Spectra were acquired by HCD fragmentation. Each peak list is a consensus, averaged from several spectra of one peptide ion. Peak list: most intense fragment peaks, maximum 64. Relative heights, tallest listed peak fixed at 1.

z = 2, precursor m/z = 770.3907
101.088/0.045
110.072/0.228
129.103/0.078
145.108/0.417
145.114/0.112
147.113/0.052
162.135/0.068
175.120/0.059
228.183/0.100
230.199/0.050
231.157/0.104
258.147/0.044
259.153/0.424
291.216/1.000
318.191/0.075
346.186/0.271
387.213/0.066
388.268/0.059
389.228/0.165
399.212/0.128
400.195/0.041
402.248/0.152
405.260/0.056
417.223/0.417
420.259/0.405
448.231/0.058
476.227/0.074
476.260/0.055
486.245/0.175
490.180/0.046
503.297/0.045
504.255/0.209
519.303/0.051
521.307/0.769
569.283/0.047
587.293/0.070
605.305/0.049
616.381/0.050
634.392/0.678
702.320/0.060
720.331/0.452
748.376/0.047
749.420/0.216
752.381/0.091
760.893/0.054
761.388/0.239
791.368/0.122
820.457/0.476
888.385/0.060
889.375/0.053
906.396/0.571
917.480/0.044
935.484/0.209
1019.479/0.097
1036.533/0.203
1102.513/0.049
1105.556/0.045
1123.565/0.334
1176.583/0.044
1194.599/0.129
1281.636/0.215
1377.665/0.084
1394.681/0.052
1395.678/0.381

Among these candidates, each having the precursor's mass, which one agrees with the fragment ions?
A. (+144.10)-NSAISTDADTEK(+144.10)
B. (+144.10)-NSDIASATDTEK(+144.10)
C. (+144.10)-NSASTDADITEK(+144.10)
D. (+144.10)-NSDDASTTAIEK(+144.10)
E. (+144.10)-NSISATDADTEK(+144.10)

C
Matched fragment ions of the b and y series: 10 for A, 9 for B, 20 for C, 6 for D and 8 for E.

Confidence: firm, 99%
Labelled peaks: 145.108 [intact tag], 231.157 [a1], 259.153 [b1], 291.216 [y1], 318.191 [a2], 346.186 [b2], 389.228 [a3], 399.212 [b3-H2O], 400.195 [b3-NH3], 402.248 [y2-H2O], 417.223 [b3], 420.259 [y2], 476.260 [a4], 486.245 [b4-H2O], 503.297 [y3-H2O], 504.255 [b4], 521.307 [y3], 587.293 [b5-H2O], 605.305 [b5], 616.381 [y4-H2O], 634.392 [y4], 702.320 [b6-H2O], 720.331 [b6], 749.420 [y5], 761.388 [p-H2O^2], 791.368 [b7], 820.457 [y6], 888.385 [b8-H2O], 889.375 [b8-NH3], 906.396 [b8], 917.480 [y7-H2O], 935.484 [y7], 1019.479 [b9], 1036.533 [y8], 1102.513 [b10-H2O], 1105.556 [y9-H2O], 1123.565 [y9], 1176.583 [y10-H2O], 1194.599 [y10], 1281.636 [y11]